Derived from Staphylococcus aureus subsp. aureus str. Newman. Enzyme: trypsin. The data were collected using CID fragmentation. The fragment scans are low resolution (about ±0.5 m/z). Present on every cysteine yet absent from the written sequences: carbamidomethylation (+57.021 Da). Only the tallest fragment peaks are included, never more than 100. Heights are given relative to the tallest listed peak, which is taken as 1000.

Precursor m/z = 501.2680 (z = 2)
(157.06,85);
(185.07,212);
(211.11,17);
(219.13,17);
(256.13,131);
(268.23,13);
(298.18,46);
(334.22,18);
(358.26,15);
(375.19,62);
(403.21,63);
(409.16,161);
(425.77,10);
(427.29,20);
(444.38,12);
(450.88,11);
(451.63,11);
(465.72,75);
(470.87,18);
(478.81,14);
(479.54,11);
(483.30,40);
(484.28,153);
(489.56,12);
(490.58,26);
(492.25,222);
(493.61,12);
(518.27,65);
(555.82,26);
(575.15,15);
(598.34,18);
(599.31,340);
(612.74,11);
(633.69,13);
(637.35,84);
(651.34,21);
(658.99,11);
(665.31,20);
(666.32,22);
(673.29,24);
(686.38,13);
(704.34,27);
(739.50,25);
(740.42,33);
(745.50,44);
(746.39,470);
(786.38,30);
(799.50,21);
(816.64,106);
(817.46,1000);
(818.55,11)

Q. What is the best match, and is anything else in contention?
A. ALAFDGEIR[Label:13C(6)15N(4)]
Probability correct: 99%

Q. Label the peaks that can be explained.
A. 157.06 a2 | 185.07 y1 or b2 | 256.13 b3 | 298.18 y2 | 375.19 a4 | 403.21 b4 | 409.16 y7^2 or y3-H2O | 465.72 y8^2 | 484.28 y4 | 492.25 precursor-H2O^2 | 518.27 b5 | 599.31 y5 | 704.34 b7 | 746.39 y6 | 817.46 y7 | 818.55 y7 M+1

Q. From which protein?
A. 33 kDa chaperonin (hslO, A6QEG4), residues 9 to 17.